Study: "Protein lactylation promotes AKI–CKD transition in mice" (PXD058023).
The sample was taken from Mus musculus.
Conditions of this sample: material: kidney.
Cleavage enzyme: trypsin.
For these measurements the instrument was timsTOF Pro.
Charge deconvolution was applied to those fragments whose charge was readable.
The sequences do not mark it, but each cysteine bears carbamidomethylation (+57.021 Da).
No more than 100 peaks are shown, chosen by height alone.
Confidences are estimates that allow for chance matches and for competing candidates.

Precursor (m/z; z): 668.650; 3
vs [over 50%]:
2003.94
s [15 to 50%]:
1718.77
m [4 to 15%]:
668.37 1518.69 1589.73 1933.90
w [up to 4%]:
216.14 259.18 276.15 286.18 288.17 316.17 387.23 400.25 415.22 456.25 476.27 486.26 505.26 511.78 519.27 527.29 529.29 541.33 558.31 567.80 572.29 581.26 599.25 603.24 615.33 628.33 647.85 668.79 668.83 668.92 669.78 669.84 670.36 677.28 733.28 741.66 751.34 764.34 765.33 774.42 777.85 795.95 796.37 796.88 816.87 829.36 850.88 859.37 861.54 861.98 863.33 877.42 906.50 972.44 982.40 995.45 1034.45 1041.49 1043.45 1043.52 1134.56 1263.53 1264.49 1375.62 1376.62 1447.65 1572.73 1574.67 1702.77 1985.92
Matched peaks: 276.15 y2+ +EK; 982.40 y9+; 1263.53 y12+ +GSH; 1447.65 y14+ +AL; 1518.69 y15+ +A; 1589.73 y16+ +A; 1718.77 y17+ +E; 286.18 b2+ +AK[+86.0368]; 415.22 b3+ +E; 486.26 b4+ +A; 628.33 b6+ +AA; 751.34 y15-NH3++; 850.88 y17-H2O++; 387.23 a3+; 2003.94 p+
Proposed peptide: AK[+86.0368]EAAALGSHGSCSSEVEK
Probability correct: 0.40
Neutral mass: 2002.928 Da